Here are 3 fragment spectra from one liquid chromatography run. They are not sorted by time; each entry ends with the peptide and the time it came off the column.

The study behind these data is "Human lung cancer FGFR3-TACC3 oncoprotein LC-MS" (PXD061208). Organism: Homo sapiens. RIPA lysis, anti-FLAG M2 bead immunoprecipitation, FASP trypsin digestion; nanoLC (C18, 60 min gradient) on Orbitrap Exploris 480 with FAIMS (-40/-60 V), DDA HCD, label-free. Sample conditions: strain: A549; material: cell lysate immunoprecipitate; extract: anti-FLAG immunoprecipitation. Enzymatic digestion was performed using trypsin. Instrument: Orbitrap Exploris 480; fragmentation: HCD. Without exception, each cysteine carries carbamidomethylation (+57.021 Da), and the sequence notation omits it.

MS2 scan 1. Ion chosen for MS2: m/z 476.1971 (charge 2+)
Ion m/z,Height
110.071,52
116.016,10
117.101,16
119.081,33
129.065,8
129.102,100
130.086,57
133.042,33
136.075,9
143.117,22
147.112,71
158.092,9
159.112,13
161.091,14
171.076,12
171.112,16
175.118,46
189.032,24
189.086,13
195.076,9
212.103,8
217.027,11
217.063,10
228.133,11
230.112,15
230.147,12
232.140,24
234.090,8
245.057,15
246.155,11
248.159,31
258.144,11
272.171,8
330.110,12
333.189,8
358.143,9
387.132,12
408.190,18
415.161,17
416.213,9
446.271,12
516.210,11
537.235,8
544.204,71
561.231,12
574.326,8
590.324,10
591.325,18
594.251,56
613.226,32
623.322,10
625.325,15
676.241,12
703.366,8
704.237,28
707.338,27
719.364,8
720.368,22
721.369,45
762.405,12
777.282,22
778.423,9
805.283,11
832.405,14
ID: M[+15.9949]D[-18.0106]LGECTK [probable]
Ions assigned: 129.102 y(1)-H2O | 130.086 y(1)-NH3 | 133.042 imm(C(cam)) | 147.112 y(1) | 217.063 a(2) | 230.147 y(2)-H2O | 245.057 b(2) | 248.159 y(2) | 358.143 b(3) | 408.190 y(3) | 415.161 b(4) | 516.210 a(5) | 537.235 y(4) | 544.204 b(5) | 594.251 y(5) | 676.241 a(6) | 704.237 b(6) | 707.338 y(6) | 777.282 a(7) | 805.283 b(7)
Eluted at 14.7 min

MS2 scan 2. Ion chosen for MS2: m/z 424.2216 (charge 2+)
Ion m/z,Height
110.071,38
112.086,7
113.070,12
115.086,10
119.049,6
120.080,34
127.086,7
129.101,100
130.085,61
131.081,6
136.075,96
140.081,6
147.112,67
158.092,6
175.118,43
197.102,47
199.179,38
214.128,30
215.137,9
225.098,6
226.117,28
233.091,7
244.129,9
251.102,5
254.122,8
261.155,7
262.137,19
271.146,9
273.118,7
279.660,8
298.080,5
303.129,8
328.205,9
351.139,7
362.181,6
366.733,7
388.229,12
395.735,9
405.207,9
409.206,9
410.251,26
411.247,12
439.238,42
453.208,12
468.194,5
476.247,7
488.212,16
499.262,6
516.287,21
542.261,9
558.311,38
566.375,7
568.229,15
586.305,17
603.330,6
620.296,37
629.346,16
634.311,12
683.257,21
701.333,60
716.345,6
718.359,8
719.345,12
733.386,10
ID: GRPQFDK [probable]
Ions assigned: 112.086 imm(R-NH3) | 120.080 imm(F) | 129.101 y(1)-H2O | 130.085 y(1)-NH3 | 147.112 y(1) | 197.102 b(2)-NH3 | 214.128 b(2) | 244.129 y(2)-H2O | 262.137 y(2) | 409.206 y(3) | 439.238 b(4) | 488.212 internal PQFD | 558.311 a(5) | 586.305 b(5) | 634.311 y(5) | 701.333 b(6)
Eluted at 14.7 min

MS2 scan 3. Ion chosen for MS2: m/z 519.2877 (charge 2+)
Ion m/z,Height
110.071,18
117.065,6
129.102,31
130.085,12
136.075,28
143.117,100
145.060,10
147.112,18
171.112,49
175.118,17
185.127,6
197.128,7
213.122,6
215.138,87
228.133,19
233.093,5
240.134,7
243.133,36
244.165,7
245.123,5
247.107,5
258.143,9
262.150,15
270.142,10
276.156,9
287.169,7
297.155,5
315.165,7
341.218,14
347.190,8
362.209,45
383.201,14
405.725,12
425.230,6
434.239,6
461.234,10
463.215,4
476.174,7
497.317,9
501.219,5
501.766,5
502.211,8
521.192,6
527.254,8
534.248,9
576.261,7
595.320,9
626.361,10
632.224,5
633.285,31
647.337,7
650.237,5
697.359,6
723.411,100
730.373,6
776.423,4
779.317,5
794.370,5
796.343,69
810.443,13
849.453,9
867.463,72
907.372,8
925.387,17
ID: GLGSPERPPK [secure]
Ions assigned: 117.065 internal GS-CO | 129.102 y(1)-H2O | 130.085 y(1)-NH3 | 143.117 a(2) | 145.060 internal GS | 147.112 y(1) | 171.112 b(2) | 228.133 b(3) | 240.134 internal LGS-H2O | 244.165 y(2) | 258.143 internal LGS | 287.169 a(4) | 297.155 b(4)-H2O | 315.165 b(4) | 341.218 y(3) | 362.209 y(6)²⁺ | 383.201 internal PER | 405.725 y(7)²⁺ | 425.230 y(8)-H2O²⁺ | 434.239 y(8)²⁺ | 497.317 y(4) | 626.361 y(5) | 697.359 b(7) | 723.411 y(6) | 810.443 y(7) | 849.453 y(8)-H2O | 867.463 y(8)
Eluted at 18.3 min